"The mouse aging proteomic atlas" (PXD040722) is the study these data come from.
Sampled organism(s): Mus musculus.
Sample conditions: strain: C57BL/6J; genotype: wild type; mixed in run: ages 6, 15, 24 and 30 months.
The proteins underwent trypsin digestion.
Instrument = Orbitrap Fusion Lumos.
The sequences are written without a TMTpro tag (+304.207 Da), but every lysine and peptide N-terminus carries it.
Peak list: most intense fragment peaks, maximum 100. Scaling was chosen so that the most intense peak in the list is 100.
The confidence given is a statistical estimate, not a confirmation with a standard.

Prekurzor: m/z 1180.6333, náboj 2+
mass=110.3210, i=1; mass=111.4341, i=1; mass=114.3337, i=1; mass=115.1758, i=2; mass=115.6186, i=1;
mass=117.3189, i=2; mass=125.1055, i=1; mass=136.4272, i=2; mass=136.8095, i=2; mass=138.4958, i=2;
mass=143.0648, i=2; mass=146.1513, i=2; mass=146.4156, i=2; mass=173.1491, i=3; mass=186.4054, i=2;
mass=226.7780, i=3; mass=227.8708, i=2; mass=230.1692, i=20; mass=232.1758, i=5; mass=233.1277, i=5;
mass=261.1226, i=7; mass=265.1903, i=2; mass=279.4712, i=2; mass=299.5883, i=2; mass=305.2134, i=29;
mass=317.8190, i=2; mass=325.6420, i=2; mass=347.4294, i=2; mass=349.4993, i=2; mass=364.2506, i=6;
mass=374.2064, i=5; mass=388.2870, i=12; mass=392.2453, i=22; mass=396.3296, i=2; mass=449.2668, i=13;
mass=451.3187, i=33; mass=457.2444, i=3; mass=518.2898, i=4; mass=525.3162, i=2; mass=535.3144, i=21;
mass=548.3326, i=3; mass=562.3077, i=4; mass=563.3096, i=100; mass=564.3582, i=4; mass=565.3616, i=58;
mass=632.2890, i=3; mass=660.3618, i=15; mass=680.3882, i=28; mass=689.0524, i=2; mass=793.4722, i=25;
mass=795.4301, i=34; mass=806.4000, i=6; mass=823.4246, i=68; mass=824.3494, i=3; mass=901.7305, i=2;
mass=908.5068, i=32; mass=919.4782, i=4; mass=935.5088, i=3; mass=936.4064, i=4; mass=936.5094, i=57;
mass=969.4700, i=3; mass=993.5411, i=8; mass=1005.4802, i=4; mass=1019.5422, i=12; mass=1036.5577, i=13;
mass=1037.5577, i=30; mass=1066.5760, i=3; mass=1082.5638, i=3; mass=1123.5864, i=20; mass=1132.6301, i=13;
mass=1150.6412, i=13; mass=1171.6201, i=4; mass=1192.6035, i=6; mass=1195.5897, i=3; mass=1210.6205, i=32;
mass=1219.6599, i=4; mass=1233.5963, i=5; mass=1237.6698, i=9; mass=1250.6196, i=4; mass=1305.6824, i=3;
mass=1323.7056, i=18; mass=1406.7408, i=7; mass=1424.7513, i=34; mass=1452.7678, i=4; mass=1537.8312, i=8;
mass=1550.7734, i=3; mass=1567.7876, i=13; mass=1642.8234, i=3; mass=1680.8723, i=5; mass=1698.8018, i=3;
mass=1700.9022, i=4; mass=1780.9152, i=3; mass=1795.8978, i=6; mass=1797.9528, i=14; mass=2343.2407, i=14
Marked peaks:
451.3187: y1
565.3616: y2
680.3882: y3
793.4722: y4
908.5068: y5
1036.5577: y6
1123.5864: y7
1210.6205: y8
1323.7056: y9
1424.7513: y10
1537.8312: y11
1700.9022: y12
1797.9528: y13
392.2453: b1
449.2668: b2
563.3096: b3
660.3618: b4
823.4246: b5
936.5094: b6
1037.5577: b7
1150.6412: b8
1237.6698: b9
1452.7678: b11
1567.7876: b12
1680.8723: b13
1795.8978: b14
548.3326: y2-NH3
1192.6035: y8-H2O
1305.6824: y9-H2O
1406.7408: y10-H2O
1780.9152: y13-NH3
806.4000: b5-NH3
919.4782: b6-NH3
1019.5422: b7-H2O
1132.6301: b8-H2O
1219.6599: b9-H2O
1550.7734: b12-NH3
364.2506: a1
535.3144: a3
795.4301: a5
1171.6201: prec-H2O(2+)
233.1277: internal PY-CO
261.1226: internal PY
374.2064: internal PYI
305.2134: whole tag
Best match: SGNPYITLSSQDIN[Deamidated]NK
Estimated probability: 99%
Modified residues: deamidation on N14
Precursor mass error: +0.2 ppm
Explained intensity: 83%
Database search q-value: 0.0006
From protein: Alpha-actinin-3 (Actn3, O88990)
Species: Mus musculus
Measured neutral mass: 2359.252 Da